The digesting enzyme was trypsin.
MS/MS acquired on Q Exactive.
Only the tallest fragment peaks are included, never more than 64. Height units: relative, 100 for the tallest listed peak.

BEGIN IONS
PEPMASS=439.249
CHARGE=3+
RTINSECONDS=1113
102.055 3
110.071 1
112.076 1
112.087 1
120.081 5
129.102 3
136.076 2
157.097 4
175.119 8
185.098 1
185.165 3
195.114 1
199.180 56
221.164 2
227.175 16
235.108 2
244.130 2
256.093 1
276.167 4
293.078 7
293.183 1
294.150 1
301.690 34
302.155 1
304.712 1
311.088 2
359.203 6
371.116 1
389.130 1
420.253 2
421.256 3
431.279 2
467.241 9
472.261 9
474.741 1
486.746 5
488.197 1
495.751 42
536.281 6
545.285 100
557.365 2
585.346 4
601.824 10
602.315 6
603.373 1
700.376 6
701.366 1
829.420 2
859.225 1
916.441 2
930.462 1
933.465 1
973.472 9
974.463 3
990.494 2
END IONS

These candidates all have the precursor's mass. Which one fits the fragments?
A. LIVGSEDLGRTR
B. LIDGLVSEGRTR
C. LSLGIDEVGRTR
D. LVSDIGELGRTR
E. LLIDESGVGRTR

The answer is LIVGSEDLGRTR, option A. Number of matched b and y ions: 11 for A, 5 for B, 4 for C, 4 for D and 5 for E.

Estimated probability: 99%
Annotated peaks: 102.055 -> Imm-E | 112.087 -> Imm-R-NH3 | 129.102 -> internal VG-CO | 157.097 -> internal VG | 175.119 -> y1+ | 199.180 -> a2+ | 227.175 -> b2+ | 244.130 -> internal VGS | 276.167 -> y2+ | 301.690 -> y5++ | 359.203 -> y6++ | 389.130 -> internal GSED | 467.241 -> y8++ | 472.261 -> y4-NH3+ | 486.746 -> y9-H2O++ | 495.751 -> y9++ | 536.281 -> y10-H2O++ | 545.285 -> y10++ | 585.346 -> y5-NH3+ | 601.824 -> y11++ | 700.376 -> y6-NH3+ | 829.420 -> y7-NH3+ | 916.441 -> y8-NH3+ | 933.465 -> y8+ | 973.472 -> y9-NH3+ | 990.494 -> y9+